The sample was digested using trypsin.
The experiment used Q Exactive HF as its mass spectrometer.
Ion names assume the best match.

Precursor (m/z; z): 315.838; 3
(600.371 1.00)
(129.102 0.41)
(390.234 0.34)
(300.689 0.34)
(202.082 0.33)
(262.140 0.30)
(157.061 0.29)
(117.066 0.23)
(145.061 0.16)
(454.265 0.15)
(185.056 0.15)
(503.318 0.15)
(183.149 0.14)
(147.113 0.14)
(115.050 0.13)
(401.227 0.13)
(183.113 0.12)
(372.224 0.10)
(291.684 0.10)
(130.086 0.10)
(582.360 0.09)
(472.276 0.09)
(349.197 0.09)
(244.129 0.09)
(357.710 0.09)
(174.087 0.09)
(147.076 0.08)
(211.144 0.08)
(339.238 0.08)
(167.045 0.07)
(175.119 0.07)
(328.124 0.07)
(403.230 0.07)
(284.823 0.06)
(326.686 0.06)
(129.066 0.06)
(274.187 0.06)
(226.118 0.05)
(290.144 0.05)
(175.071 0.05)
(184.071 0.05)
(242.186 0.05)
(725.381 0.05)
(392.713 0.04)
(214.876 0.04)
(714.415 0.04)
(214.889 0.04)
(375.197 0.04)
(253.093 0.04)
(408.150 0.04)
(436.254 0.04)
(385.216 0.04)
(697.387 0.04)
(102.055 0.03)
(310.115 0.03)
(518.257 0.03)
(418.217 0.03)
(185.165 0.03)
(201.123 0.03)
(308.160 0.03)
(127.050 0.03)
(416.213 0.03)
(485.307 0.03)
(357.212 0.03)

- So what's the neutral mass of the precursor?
  The value is 944.492 Da, the product of (m/z − 1.00728) and 3.

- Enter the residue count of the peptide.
  Its length is 9 residues.

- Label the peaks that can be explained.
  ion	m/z
y1 +K	147.11
y2 +D	262.14
y3 +K	390.23
y4 +L	503.32
y5 +P	600.37
y5++	300.69
y6 +N	714.42
y6++	357.71
y7++ +S	401.23
b2 +GS	145.06
y1-H2O	129.10
y1-NH3	130.09
y2-H2O	244.13
y3-H2O	372.22
y4-H2O	485.31
y5-H2O	582.36
y5-H2O++	291.68
y6-NH3	697.39
y6-NH3++	349.20
y7-NH3++	392.71
b2-H2O	127.05
b4-H2O	328.12
a2	117.07
internal SS-CO	147.08
internal SS-H2O	157.06
internal SN-CO	174.09
internal SS	175.07
internal PL-CO	183.15
internal SN-H2O	184.07
internal SN	202.08
internal PL	211.14
internal LK	242.19
internal PLK	339.24
internal LKD	357.21
internal PLKD	454.27

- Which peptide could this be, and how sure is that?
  {"GSSNPLKDK": "99%"}

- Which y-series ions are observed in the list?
  y1, y2, y3, y4, y5, y6 and y7.

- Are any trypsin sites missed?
  1, C-terminal to K7.

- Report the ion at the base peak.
  The peak at m/z 600.371 is y5: the last 5 residues (PLKDK), charge 1+.